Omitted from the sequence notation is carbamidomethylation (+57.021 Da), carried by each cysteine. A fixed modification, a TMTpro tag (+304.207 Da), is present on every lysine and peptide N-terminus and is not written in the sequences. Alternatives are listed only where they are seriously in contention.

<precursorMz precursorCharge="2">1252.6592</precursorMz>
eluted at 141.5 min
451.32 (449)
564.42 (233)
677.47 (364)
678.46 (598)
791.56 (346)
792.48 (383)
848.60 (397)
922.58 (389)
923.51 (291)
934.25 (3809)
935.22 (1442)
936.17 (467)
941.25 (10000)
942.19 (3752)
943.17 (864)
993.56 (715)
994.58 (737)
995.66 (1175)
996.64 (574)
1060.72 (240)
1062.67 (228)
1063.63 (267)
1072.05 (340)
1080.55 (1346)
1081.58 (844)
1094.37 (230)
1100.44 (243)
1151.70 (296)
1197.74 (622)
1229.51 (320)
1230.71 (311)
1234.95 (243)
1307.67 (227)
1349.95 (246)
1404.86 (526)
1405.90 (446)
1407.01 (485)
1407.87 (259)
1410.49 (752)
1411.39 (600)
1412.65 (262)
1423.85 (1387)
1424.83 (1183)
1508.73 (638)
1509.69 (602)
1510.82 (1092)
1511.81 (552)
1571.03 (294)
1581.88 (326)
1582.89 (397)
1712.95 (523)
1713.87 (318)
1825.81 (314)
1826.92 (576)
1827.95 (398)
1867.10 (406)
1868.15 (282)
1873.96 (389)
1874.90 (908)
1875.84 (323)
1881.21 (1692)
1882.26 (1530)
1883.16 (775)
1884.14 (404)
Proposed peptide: GPAFN(+0.98)MASPESDFGINLK
Match probability: 0.95
PTMs: deamidation on N5; Chemical formula: C100[13C]14H176N22[15N]4O34S; Precursor mass error: +5.0 ppm; Matched intensity: 28%; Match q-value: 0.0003; From protein: Neuroblast differentiation-associated protein AHNAK (AHNAK, Q09666); Order not shown by the fragments: P2-F4, P9-E10, S11-D12
Fragment annotation:
451.32 (449) <y(1)>
564.42 (233) <y(2)>
677.47 (364) <b(4)>
678.46 (598) <y(3)>
791.56 (346) <y(4)>
792.48 (383) <b(5)>
848.60 (397) <y(5)>
922.58 (389) <?>
923.51 (291) <b(6)>
934.25 (3809) <?>
935.22 (1442) <?>
936.17 (467) <?>
941.25 (10000) <?>
942.19 (3752) <?>
943.17 (864) <?>
993.56 (715) <?>
994.58 (737) <b(7)>
995.66 (1175) <y(6)>
996.64 (574) <y(6) isotope>
1060.72 (240) <?>
1062.67 (228) <?>
1063.63 (267) <b(8)-H2O>
1072.05 (340) <y(17)(2+)>
1080.55 (1346) <?>
1081.58 (844) <b(8)>
1094.37 (230) <?>
1100.44 (243) <?>
1151.70 (296) <?>
1197.74 (622) <y(8)>
1229.51 (320) <?>
1230.71 (311) <?>
1234.95 (243) <?>
1307.67 (227) <b(10)>
1349.95 (246) <?>
1404.86 (526) <?>
1405.90 (446) <?>
1407.01 (485) <?>
1407.87 (259) <?>
1410.49 (752) <?>
1411.39 (600) <?>
1412.65 (262) <?>
1423.85 (1387) <y(10)>
1424.83 (1183) <y(10) isotope>
1508.73 (638) <?>
1509.69 (602) <b(12)>
1510.82 (1092) <y(11)>
1511.81 (552) <y(11) isotope>
1571.03 (294) <?>
1581.88 (326) <y(12)>
1582.89 (397) <y(12) isotope>
1712.95 (523) <y(13)>
1713.87 (318) <?>
1825.81 (314) <?>
1826.92 (576) <b(15)>
1827.95 (398) <?>
1867.10 (406) <?>
1868.15 (282) <?>
1873.96 (389) <?>
1874.90 (908) <?>
1875.84 (323) <?>
1881.21 (1692) <?>
1882.26 (1530) <?>
1883.16 (775) <?>
1884.14 (404) <?>

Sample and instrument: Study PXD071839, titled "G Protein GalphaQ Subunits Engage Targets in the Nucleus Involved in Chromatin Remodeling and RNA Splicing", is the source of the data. Sample source (organism): Homo sapiens. Recorded for this sample: strain: HEK293A; material: cells; extract: streptavidin pulldown of biotinylated proteins; multiplexed conditions: Galphaq(Q209L)-TurboID, Galphaq(wild type)-TurboID, TurboID-CaaX control. The peptides result from digestion with trypsin. The instrument was Orbitrap Fusion, and the fragmentation method was CID. Fragment m/z values are accurate only to about 0.5.